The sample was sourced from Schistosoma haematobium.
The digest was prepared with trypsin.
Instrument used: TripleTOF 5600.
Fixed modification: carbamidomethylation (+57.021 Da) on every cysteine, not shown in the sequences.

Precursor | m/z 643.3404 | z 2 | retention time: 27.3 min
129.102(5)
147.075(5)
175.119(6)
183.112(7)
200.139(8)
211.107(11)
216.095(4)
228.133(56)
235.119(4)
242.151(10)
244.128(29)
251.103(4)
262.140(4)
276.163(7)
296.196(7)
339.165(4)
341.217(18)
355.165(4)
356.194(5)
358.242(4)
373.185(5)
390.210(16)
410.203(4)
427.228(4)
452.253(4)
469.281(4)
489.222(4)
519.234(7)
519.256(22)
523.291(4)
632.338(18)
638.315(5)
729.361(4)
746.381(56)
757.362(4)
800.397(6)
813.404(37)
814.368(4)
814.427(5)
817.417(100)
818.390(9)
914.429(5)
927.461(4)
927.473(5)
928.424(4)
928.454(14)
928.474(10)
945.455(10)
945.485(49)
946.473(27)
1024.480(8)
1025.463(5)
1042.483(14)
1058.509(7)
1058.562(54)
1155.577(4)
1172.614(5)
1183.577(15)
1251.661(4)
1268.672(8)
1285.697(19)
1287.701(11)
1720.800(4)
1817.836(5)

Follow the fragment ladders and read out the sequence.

Since the precursor at m/z 643.3404 has charge 2+, its neutral mass is 1284.666 Da.

The y-ion series, read from the C-terminus, with a start of 19.018 (water plus a proton):
y1 175.119: +156.101 = R
y2 276.163: +101.044 = T
y3 390.210: +114.047 = N
y4 519.256: +129.046 = E
y5 632.338: +113.082 = L/I
y6 746.381: +114.043 = N
y7 817.417: +71.036 = A
y8 945.485: +128.068 = Q
y9 1058.562: +113.077 = L/I
y10 1172.614: +114.052 = N
Difference between MH+ and the last y ion: 113.06 = L/I

b series, N-terminal end first, starting from the mass of a proton (1.007):
b2 228.133: +227.126 = possibly A + R, or L/I + N, or Q + V
b3 341.217: +113.084 = L/I
b4 469.281: +128.064 = Q

matched_peptide = LNLQANLENTR; calculated_mass = 1284.679 Da. The ladders do not distinguish L from I.

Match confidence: strong, 90%
Peak assignments: y1 at 175.119, a2 at 200.139, b2-NH3 at 211.107, b2 at 228.133, int LQ at 242.151, y2 at 276.163, b3 at 341.217, int NLQ at 356.194, y3-NH3 at 373.185, y3 at 390.210, int NLQA at 427.228, b4-NH3 at 452.253, b4 at 469.281, y4 at 519.256, b5-NH3 at 523.291, y5 at 632.338, y6-NH3 at 729.361, y6 at 746.381, y7-NH3 at 800.397, y7 at 817.417, y8-H2O at 927.461, y8-NH3 at 928.454, y8 at 945.485, y9 at 1058.562, y10-NH3 at 1155.577, y10 at 1172.614, prec at 1285.697